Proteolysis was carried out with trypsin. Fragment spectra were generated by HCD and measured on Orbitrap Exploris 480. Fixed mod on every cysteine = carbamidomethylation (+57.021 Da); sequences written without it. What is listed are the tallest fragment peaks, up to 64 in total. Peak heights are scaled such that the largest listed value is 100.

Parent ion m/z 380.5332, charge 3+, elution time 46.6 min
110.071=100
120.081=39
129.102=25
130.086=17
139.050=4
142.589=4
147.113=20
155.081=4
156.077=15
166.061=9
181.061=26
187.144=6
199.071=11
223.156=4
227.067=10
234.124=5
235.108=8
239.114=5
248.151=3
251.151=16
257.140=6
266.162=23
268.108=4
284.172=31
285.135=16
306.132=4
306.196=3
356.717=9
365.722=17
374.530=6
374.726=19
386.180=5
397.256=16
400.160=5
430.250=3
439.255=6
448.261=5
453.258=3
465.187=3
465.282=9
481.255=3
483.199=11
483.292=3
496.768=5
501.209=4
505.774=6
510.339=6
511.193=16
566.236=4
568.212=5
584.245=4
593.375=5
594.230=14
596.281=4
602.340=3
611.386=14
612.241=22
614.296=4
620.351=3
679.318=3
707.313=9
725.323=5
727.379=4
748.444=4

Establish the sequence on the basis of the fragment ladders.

Precursor (3+) at m/z 380.5332: neutral mass 1138.578 Da.

Series: y; read from: C-terminus; start: water plus a proton (19.018):
y1 147.113: +128.095 = K
y2 284.172: +137.059 = H
y3 397.256: +113.084 = L/I
y4 510.339: +113.083 = L/I
y5 611.386: +101.047 = T
y6 748.444: +137.058 = H
Last y ion to whole peptide (MH+): 391.14 = an unassigned stretch

What the steps support is [391.14]HTLLHK; they leave the rest open. L stands for leucine or isoleucine, which have the same mass.

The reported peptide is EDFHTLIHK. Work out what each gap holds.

391.14 Da is EDF, whose residues add up to 391.138.
The whole peptide comes to 1138.577 Da, against 1138.578 measured.

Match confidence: 99%
Assignments: 110.071 imm(H); 120.081 imm(F); 129.102 y1-18; 130.086 y1-17; 142.589 y2^2; 147.113 y1; 223.156 internal-IH-28; 227.067 b2-18; 239.114 internal-HT; 251.151 internal-IH; 257.140 internal-FH-28; 266.162 y2-18; 284.172 y2; 285.135 internal-FH; 306.196 y5^2; 365.722 y6-18^2; 374.530 prec-18^3; 374.726 y6^2; 386.180 internal-FHT; 397.256 y3; 400.160 internal-DFH; 439.255 y7-18^2; 448.261 y7^2; 465.282 internal-HTLI; 496.768 y8-18^2; 501.209 internal-DFHT; 505.774 y8^2; 510.339 y4; 511.193 b4-18; 593.375 y5-18; 611.386 y5; 612.241 b5-18; 725.323 b6-18; 748.444 y6